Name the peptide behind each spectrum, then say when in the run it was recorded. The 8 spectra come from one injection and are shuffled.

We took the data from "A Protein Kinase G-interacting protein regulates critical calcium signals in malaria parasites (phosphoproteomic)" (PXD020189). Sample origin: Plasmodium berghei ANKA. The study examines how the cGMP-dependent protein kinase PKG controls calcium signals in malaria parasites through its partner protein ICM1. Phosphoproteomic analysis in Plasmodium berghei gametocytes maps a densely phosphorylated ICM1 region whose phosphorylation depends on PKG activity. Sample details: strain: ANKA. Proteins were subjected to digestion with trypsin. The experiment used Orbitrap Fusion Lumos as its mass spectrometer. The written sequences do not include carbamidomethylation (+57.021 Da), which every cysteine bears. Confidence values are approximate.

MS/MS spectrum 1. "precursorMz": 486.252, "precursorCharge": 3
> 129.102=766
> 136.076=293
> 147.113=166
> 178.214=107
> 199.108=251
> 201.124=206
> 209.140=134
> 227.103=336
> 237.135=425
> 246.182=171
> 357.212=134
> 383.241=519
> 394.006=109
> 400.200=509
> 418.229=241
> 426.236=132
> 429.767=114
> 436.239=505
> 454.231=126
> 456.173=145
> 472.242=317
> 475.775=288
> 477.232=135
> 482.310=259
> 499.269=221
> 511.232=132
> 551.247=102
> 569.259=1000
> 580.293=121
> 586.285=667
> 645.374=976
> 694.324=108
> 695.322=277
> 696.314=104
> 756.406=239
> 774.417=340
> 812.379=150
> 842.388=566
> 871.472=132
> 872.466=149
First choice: KDIDNPEYVHVK - confident, 99%
What each peak is:
| m/z | ion |
|---|---|
| 569.259 | b5-NH3 |
| 645.374 | y5 |
| 129.102 | y1-H2O |
| 586.285 | b5 |
| 383.241 | y3 |
| 400.200 | internal YVH |
| 436.239 | y7^2+ |
| 237.135 | internal VH |
| 774.417 | y6 |
| 227.103 | b2-NH3 |
| 472.242 | b4 |
| 136.076 | imm(Y) |
| 482.310 | y4 |
| 756.406 | y6-H2O |
| 499.269 | internal YVHV |
| 246.182 | y2 |
| 147.113 | y1 |
| 812.379 | b7 |
| 456.173 | internal DNPE |
| 357.212 | b3 |
| 209.140 | internal VH-CO |
| 871.472 | y7 |
| 454.231 | b4-H2O |
Eluted at 33.3 min

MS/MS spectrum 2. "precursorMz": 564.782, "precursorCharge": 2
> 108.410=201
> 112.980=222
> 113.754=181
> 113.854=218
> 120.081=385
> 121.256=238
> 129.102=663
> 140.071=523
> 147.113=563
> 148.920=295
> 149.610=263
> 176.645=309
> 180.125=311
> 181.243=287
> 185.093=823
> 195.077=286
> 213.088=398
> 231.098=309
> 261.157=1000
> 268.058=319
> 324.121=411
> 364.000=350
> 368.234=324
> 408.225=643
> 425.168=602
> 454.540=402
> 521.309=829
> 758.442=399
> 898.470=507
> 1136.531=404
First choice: ETETFLFNK - confident, 99%
What each peak is:
| m/z | ion |
|---|---|
| 261.157 | y2 |
| 521.309 | y4 |
| 129.102 | y1-H2O |
| 408.225 | y3 |
| 147.113 | y1 |
| 898.470 | y7 |
| 213.088 | b2-H2O |
| 120.081 | imm(F) |
| 231.098 | b2 |
Eluted at 54.3 min

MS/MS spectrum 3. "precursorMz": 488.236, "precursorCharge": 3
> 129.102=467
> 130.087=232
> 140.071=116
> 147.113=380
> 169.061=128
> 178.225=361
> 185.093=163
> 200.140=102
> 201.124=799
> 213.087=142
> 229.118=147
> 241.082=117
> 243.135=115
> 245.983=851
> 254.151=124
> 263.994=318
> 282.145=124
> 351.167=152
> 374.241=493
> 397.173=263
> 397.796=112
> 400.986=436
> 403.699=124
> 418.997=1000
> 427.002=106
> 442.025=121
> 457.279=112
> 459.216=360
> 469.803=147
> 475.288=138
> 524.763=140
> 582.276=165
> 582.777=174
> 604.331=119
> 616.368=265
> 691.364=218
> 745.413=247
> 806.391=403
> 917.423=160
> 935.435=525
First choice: EGLDIEDSEEAKK - confident, 99%
What each peak is:
| m/z | ion |
|---|---|
| 935.435 | y8 |
| 129.102 | y1-H2O |
| 806.391 | y7 |
| 147.113 | y1 |
| 459.216 | y8-H2O^2+ |
| 397.173 | b4-H2O |
| 130.087 | y1-NH3 |
| 691.364 | y6 |
| 582.777 | y10^2+ M+1 |
| 582.276 | y10^2+ |
| 917.423 | y8-H2O |
| 524.763 | y9^2+ |
| 475.288 | y4 |
| 169.061 | b2-H2O |
| 282.145 | b3-H2O |
| 403.699 | y7^2+ |
| 604.331 | y5 |
| 457.279 | y4-H2O |
Eluted at 37.1 min

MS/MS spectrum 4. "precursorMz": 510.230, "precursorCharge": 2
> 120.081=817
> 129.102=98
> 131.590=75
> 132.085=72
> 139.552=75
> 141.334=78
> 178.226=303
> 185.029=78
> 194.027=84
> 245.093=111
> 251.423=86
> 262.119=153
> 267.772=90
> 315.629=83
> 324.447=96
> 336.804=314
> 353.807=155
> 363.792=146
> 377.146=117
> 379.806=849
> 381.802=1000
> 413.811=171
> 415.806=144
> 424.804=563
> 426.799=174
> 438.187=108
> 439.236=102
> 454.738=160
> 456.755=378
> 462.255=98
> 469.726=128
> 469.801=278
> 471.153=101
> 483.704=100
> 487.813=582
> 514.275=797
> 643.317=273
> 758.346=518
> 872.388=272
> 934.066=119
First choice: FNDEPQNR - confident, 99%
What each peak is:
| m/z | ion |
|---|---|
| 120.081 | imm(F) |
| 514.275 | y4 |
| 758.346 | y6 |
| 643.317 | y5 |
| 872.388 | y7 |
| 262.119 | b2 |
| 377.146 | b3 |
| 245.093 | b2-NH3 |
Eluted at 24.3 min

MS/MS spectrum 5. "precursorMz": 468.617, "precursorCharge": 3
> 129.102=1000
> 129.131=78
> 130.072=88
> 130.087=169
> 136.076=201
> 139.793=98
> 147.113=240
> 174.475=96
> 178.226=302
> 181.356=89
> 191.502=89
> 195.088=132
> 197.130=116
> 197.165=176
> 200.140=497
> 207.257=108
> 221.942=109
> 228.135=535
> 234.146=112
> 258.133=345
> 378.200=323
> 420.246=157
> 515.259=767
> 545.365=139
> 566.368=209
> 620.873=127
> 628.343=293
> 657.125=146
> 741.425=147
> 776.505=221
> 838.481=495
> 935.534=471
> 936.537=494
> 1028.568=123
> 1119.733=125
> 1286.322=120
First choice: KINLPPLIHGSSK - confident, 99%
What each peak is:
| m/z | ion |
|---|---|
| 129.102 | y1-H2O |
| 515.259 | y5 |
| 228.135 | internal IN |
| 200.140 | internal IN-CO |
| 838.481 | y8 |
| 936.537 | y9 M+1 |
| 935.534 | y9 |
| 258.133 | y5^2+ |
| 378.200 | y4 |
| 628.343 | y6 |
| 147.113 | y1 |
| 776.505 | b7 |
| 566.368 | b5 |
| 130.087 | y1-NH3 |
| 741.425 | y7 |
| 195.088 | internal HG |
| 234.146 | y2 |
Eluted at 47.2 min

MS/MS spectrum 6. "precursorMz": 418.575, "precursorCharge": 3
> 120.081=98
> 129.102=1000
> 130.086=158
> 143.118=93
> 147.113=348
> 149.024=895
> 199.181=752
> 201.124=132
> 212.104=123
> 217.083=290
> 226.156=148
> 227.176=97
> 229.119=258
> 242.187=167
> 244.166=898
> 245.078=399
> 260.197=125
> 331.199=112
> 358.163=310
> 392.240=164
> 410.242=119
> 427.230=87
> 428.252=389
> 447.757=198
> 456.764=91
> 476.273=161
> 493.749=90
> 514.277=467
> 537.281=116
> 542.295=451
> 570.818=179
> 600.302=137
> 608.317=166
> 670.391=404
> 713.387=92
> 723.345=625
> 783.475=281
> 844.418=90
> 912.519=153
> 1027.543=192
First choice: IIDELKNPSPK - confident, 99%
What each peak is:
| m/z | ion |
|---|---|
| 129.102 | y1-H2O |
| 244.166 | y2 |
| 199.181 | a2 |
| 514.277 | y9^2+ |
| 542.295 | y5 |
| 670.391 | y6 |
| 245.078 | internal DE |
| 428.252 | y4 |
| 147.113 | y1 |
| 358.163 | internal IDE |
| 217.083 | internal DE-CO |
| 783.475 | y7 |
| 229.119 | internal ID |
| 447.757 | y8-H2O^2+ |
| 1027.543 | y9 |
| 570.818 | y10^2+ |
| 242.187 | internal LK |
| 392.240 | y7^2+ |
| 130.086 | y1-NH3 |
| 912.519 | y8 |
| 226.156 | y2-H2O |
| 201.124 | internal ID-CO |
| 212.104 | internal NP |
| 410.242 | y4-H2O |
| 331.199 | y3 |
| 227.176 | b2 |
| 456.764 | y8^2+ |
| 427.230 | internal KNPS |
Eluted at 37.5 min

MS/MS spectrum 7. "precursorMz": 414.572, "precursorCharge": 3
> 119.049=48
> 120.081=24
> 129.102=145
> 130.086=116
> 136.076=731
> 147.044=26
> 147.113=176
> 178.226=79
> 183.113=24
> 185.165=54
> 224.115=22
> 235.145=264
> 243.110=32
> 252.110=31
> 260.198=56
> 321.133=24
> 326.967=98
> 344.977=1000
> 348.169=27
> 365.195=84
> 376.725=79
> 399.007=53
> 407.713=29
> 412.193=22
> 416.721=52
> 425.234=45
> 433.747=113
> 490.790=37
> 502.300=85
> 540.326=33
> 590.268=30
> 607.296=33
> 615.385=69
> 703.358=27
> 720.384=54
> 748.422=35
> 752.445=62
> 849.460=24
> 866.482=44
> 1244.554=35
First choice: YVINHINGAIK - confident, 99%
What each peak is:
| m/z | ion |
|---|---|
| 136.076 | imm(Y) |
| 235.145 | a2 |
| 147.113 | y1 |
| 129.102 | y1-H2O |
| 130.086 | y1-NH3 |
| 433.747 | y8^2+ |
| 502.300 | y5 |
| 365.195 | internal INH |
| 376.725 | y7^2+ |
| 615.385 | y6 |
| 752.445 | y7 |
| 260.198 | y2 |
| 425.234 | y8-NH3^2+ |
| 866.482 | y8 |
| 243.110 | internal NGA |
| 252.110 | internal NH |
| 849.460 | y8-NH3 |
| 224.115 | internal NH-CO |
Eluted at 41.4 min

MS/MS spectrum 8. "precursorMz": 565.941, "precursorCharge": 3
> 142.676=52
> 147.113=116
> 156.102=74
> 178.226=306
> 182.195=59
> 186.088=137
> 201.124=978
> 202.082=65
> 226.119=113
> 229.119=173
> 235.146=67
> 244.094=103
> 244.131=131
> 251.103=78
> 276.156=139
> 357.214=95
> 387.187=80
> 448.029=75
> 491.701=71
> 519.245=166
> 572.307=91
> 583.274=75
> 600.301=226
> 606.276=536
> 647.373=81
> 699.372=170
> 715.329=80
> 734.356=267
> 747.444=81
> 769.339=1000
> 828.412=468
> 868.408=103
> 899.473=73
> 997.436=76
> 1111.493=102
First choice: DIDKINEVYSNEEK - confident, 99%
What each peak is:
| m/z | ion |
|---|---|
| 769.339 | y6 |
| 201.124 | a2 |
| 606.276 | y5 |
| 828.412 | b7 |
| 734.356 | y12^2+ |
| 229.119 | b2 |
| 699.372 | b6 |
| 519.245 | y4 |
| 276.156 | y2 |
| 244.131 | internal DK |
| 147.113 | y1 |
| 868.408 | y7 |
| 244.094 | internal NE |
| 1111.493 | y9 |
| 357.214 | internal IDK |
| 387.187 | y3-H2O |
| 251.103 | internal YS |
| 202.082 | internal SN |
Eluted at 43.1 min